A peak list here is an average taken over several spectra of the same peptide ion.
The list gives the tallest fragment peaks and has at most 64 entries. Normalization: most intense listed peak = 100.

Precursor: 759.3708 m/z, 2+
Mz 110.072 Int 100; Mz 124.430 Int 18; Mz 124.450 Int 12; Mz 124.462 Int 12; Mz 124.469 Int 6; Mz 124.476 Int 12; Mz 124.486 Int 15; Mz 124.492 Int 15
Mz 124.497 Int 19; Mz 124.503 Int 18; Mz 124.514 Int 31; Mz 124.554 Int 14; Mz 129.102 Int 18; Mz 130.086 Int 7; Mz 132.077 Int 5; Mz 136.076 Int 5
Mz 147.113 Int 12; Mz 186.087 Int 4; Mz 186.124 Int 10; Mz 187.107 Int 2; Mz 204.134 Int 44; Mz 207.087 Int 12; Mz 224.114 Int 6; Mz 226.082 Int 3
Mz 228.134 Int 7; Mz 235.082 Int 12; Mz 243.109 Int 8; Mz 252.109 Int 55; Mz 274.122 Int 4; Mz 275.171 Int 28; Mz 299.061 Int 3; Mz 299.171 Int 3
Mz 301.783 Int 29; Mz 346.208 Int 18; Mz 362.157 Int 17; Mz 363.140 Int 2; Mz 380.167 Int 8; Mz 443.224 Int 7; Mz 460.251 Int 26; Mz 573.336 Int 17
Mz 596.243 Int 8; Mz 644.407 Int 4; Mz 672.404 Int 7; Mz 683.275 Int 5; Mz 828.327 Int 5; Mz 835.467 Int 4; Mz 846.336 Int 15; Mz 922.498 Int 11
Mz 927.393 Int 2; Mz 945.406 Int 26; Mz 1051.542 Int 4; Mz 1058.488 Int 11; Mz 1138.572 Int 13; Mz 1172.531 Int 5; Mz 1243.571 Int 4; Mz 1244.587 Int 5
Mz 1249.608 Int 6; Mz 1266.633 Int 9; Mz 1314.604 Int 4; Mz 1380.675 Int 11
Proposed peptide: HNQSESYVINAAGK
Chance of being right: 99%
Modified residues: none
Molecular formula: C64H100N20O23
Calculated monoisotopic mass: 1516.7270 Da
Intensity explained: 71%
Cleavages seen: 13 of 13
Order taken from the database: none
Ions assigned: 110.072 [imm. H], 129.102 [y1-H2O], 130.086 [y1-NH3], 136.076 [imm. Y], 147.113 [y1], 186.087 [internal NA], 186.124 [y2-H2O], 187.107 [y2-NH3], 204.134 [y2], 224.114 [a2], 228.134 [internal IN], 235.082 [b2-NH3], 243.109 [internal NQ], 252.109 [b2], 275.171 [y3], 299.171 [internal INA], 346.208 [y4], 362.157 [b3-H2O], 363.140 [b3-NH3], 380.167 [b3], 443.224 [y5-NH3], 460.251 [y5], 573.336 [y6], 596.243 [b5], 672.404 [y7], 683.275 [b6], 828.327 [b7-H2O], 835.467 [y8], 846.336 [b7], 922.498 [y9], 927.393 [b8-H2O], 945.406 [b8], 1051.542 [y10], 1058.488 [b9], 1138.572 [y11], 1172.531 [b10], 1243.571 [b11], 1244.587 [b11 isotope], 1249.608 [y12-NH3], 1266.633 [y12], 1314.604 [b12], 1380.675 [y13]

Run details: The origin of the sample is Escherichia coli. Fragment ions were generated by HCD.